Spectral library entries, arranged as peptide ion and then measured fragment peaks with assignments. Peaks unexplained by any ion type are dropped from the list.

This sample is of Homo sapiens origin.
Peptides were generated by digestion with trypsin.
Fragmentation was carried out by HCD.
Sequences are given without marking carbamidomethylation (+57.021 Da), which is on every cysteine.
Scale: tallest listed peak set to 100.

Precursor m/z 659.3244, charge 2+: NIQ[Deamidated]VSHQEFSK
	147.113 = 13.5% [y1]
	200.139 = 100.0% [a2]
	211.106 = 4.4% [b2-NH3]
	216.133 = 2.1% [y2-H2O]
	225.097 = 4.8% [internal SH]
	228.134 = 32.9% [b2]
	234.145 = 11.1% [y2]
	243.133 = 1.7% [internal IQ[Deamidated]]
	339.164 = 1.9% [b3-H2O]
	340.148 = 1.8% [b3-NH3]
	357.176 = 19.8% [b3]
	381.211 = 7.6% [y3]
	388.189 = 2.2% [y6 2+]
	431.700 = 1.6% [y7 2+]
	456.243 = 2.3% [b4]
	481.241 = 2.2% [y8 2+]
	482.196 = 2.1% [internal SHQE]
	510.257 = 8.8% [y4]
	536.756 = 17.3% [y9-H2O 2+]
	537.250 = 13.4% [y9-NH3 2+]
	545.763 = 12.0% [y9 2+]
	602.297 = 7.0% [y10 2+]
	620.298 = 1.9% [y5-H2O]
	621.289 = 3.7% [y5-NH3]
	638.314 = 7.9% [y5]
	662.324 = 2.0% [b6-H2O]
	775.374 = 9.3% [y6]
	845.380 = 1.7% [y7-NH3]
	862.404 = 34.2% [y7]
	937.426 = 5.6% [b8]
	961.470 = 18.0% [y8]
	1072.505 = 11.3% [y9-H2O]
	1073.494 = 18.8% [y9-NH3]
	1084.496 = 5.3% [b9]
	1090.515 = 51.9% [y9]
	1153.516 = 1.8% [b10-H2O]
	1171.545 = 4.2% [b10]
Confidence: secure

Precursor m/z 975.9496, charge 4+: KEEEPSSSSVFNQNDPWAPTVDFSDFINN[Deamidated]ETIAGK
	275.171 = 45.1% [y3]
	284.139 = 12.5% [internal PW]
	350.136 = 8.4% [internal DFS]
	388.254 = 12.2% [y4]
	413.203 = 46.5% [internal PTVD]
	489.305 = 15.1% [y5]
	516.230 = 22.9% [b4]
	553.277 = 11.6% [internal PWAPT]
	618.344 = 11.4% [y6]
	700.327 = 8.3% [b6]
	725.331 = 9.6% [b13 2+]
	733.376 = 26.5% [y7]
	787.359 = 8.4% [b7]
	830.394 = 11.9% [y8-NH3]
	847.414 = 100.0% [y8]
	874.394 = 9.2% [b8]
	926.448 = 9.1% [y17-NH3 2+]
	934.948 = 14.2% [y17 2+]
	960.499 = 58.2% [y9]
	970.486 = 10.7% [y18 2+]
	981.432 = 12.0% [b17 2+]
	1008.424 = 12.5% [b18-NH3 2+]
	1016.949 = 20.9% [b18 2+]
	1042.469 = 11.8% [b10-H2O]
	1060.476 = 41.7% [b10]
	1107.567 = 32.9% [y10]
	1207.536 = 20.8% [b11]
	1222.599 = 26.8% [y11]
	1309.632 = 33.5% [y12]
	1456.691 = 15.2% [y13]
	1571.727 = 14.7% [y14]
	1661.706 = 8.1% [b15-NH3]
	1678.717 = 33.2% [b15]
	1868.911 = 10.3% [y17]
	2032.916 = 23.4% [b18]
Confidence: secure

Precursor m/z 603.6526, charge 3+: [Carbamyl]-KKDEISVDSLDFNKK
	129.102 = 100.0% [y1-H2O]
	130.086 = 19.2% [y1-NH3]
	147.113 = 38.0% [y1]
	275.207 = 11.2% [y2]
	302.134 = 9.3% [internal SVD]
	364.184 = 4.1% [b6-NH3 2+]
	372.701 = 5.8% [b6 2+]
	382.717 = 7.7% [y6 2+]
	389.249 = 6.7% [y3]
	426.235 = 15.6% [y7 2+]
	483.747 = 10.1% [y8 2+]
	527.249 = 6.6% [b4-NH3]
	536.320 = 26.7% [y4]
	544.274 = 19.0% [b4]
	624.820 = 13.3% [y11-NH3 2+]
	640.328 = 11.2% [b5-NH3]
	651.346 = 53.0% [y5]
	657.359 = 22.0% [b5]
	726.376 = 28.5% [b6-H2O]
	744.388 = 27.4% [b6]
	764.432 = 18.0% [y6]
	834.439 = 13.6% [y7-NH3]
	851.462 = 29.5% [y7]
	941.457 = 8.7% [b8-NH3]
	948.477 = 11.7% [y8-H2O]
	949.469 = 8.0% [y8-NH3]
	958.487 = 6.7% [b8]
	966.489 = 54.5% [y8]
	1027.511 = 6.7% [b9-H2O]
	1065.564 = 6.8% [y9]
	1152.583 = 8.3% [y10]
Confidence: secure